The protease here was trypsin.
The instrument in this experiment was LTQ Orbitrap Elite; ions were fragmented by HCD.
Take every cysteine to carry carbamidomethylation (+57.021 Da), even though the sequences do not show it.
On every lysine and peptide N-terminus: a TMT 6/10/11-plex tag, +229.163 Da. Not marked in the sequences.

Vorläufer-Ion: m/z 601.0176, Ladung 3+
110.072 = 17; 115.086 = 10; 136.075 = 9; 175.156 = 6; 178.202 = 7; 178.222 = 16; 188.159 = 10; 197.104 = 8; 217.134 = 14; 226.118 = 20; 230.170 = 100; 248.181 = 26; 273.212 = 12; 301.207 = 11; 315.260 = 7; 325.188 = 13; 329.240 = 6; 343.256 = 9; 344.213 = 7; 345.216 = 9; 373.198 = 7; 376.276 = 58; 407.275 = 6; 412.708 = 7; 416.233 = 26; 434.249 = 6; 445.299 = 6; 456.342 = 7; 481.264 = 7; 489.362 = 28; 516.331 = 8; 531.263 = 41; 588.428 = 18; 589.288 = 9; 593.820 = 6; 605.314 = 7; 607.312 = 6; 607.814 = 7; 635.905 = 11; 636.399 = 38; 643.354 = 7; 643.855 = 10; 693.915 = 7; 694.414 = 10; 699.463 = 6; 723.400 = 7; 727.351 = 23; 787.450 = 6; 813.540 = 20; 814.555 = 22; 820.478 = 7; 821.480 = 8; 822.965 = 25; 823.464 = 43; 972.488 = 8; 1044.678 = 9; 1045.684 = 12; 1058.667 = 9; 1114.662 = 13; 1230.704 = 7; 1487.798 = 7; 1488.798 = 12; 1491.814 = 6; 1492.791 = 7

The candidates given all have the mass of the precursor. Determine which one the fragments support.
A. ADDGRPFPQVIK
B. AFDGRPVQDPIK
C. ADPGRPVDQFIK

ADDGRPFPQVIK, option A. How many b and y ions match? 9 for A, 3 for B and 5 for C.

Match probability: 99%
Matched peaks: [(230.170, "whole tag"), (273.212, "a1"), (301.207, "b1"), (325.188, "internal PQV"), (376.276, "y1"), (407.275, "y5^2+"), (412.708, "b6-NH3^2+"), (416.233, "b2"), (489.362, "y2"), (531.263, "b3"), (588.428, "y3"), (607.312, "b9^2+"), (607.814, "b9^2+ isotope"), (699.463, "y4-NH3"), (727.351, "b5-NH3"), (813.540, "y5")]